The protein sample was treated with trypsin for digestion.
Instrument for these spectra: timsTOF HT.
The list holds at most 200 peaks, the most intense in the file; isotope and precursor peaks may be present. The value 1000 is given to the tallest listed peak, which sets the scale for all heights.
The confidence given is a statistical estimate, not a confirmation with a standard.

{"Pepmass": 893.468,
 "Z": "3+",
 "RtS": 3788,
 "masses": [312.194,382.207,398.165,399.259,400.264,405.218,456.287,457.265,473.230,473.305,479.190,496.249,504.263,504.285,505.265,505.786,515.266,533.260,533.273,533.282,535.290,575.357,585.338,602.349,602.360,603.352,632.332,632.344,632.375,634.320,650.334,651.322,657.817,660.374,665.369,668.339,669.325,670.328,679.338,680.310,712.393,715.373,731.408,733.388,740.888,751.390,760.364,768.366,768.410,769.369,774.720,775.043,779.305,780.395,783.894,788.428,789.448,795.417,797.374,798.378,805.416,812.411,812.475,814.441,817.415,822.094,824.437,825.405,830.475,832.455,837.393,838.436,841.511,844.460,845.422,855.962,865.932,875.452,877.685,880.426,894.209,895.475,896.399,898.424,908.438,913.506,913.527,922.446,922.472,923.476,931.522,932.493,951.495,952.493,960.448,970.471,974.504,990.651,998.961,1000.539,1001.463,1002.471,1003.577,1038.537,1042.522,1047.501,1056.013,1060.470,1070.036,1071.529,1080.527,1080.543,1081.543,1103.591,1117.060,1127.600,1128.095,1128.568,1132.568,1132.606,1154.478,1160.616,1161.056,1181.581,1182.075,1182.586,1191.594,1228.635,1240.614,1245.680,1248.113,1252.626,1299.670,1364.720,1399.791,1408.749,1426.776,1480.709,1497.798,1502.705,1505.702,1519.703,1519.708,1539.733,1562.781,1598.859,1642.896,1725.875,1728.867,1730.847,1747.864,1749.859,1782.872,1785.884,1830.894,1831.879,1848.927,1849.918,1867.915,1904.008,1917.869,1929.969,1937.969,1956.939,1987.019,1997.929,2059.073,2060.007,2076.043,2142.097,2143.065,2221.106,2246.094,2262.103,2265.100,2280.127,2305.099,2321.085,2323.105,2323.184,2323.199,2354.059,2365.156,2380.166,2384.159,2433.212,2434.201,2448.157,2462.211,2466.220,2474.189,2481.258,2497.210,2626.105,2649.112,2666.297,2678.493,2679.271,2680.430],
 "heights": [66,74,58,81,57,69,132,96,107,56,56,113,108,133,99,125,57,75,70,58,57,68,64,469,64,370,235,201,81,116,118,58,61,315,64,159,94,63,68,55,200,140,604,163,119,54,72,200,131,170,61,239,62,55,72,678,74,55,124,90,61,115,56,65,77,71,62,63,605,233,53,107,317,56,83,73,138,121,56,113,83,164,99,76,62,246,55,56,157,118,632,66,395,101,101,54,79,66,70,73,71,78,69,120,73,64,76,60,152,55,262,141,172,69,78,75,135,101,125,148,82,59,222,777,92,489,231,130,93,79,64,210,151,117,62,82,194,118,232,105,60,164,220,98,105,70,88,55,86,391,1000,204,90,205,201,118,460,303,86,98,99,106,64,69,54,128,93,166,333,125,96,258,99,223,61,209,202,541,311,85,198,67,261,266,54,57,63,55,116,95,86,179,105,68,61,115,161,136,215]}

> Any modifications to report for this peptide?
No, none to report.

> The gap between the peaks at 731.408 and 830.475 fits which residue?
The spacing comes out at 99.067. That corresponds to valine (V), residue mass 99.068.

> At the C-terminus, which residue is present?
Lysine, i.e. K.

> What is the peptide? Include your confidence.
VVVTGFGAVTPIGNNATEYWENLVK (0.99)

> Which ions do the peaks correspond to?
473.305 y4, 602.349 y5, 788.428 y6, 951.495 y7, 1080.543 y8, 1181.581 y9, 1252.626 y10, 1480.709 y12, 1747.864 y15, 1848.927 y16, 974.504 y17++, 2076.043 y19, 1038.537 y19++, 2280.127 y21, 1240.614 y23++, 399.259 b4, 456.287 b5, 660.374 b7, 731.408 b8, 830.475 b9, 931.522 b10, 1426.776 b15, 1497.798 b16, 1598.859 b17, 2433.212 b23, 1519.708 y13-H2O, 760.364 y13-H2O++, 1730.847 y15-NH3, 865.932 y15-NH3++, 1830.894 y16-H2O, 1929.969 y17-H2O, 2262.103 y21-H2O, 2462.211 y23-H2O, 585.338 b6-H2O, 812.475 b9-H2O, 913.506 b10-H2O, 1408.749 b15-H2O, 2060.007 b20-NH3, 632.375 a7, 312.194 int(TPI), 382.207 int(PIGN), 479.190 int(EYW), 496.249 int(PIGNN), 603.352 y5 M+1, 952.493 y7 M+1, 1081.543 y8 M+1, 1182.586 y9 M+1, 1849.918 y16 M+1, 2434.201 b23 M+1